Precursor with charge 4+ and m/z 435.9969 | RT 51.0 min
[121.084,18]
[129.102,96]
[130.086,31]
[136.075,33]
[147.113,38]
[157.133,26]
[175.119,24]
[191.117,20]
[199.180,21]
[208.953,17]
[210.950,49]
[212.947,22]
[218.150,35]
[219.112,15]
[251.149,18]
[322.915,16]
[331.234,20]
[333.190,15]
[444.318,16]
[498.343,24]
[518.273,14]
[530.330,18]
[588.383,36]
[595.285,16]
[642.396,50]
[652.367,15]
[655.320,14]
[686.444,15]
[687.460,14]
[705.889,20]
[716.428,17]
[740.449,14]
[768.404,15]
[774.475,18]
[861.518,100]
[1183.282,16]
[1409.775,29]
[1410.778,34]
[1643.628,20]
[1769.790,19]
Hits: {"FAIHDAIKEGNTLLAK": 0.99}
PTMs: none
Elemental formula: C79H129N21O23
Monoisotopic mass: 1739.9570 Da
Precursor mass error: +0.8 ppm
Source protein: Uncharacterized protein (CAALFM_C304920CA, Q5ANE2)
Taxon: Candida albicans
Residues whose order the peaks leave open: F1-A2, H4-A6, K8-E9, G10-T12
Identified fragments: 129.102: y_1-18; 130.086: y_1-17; 147.113: y_1; 191.117: a_2; 218.150: y_2; 219.112: b_2; 331.234: y_3; 444.318: y_4; 655.320: b_6; 716.428: y_7; 768.404: b_7; 1409.775: y_13; 1410.778: y_13 iso1

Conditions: Organism(s): Candida albicans. Sample conditions: strain: T0; genotype: wild type; material: cells; medium: YPD; time: exponential phase (OD 1.0-1.5). Proteins were proteolysed with trypsin. MS used: Q Exactive.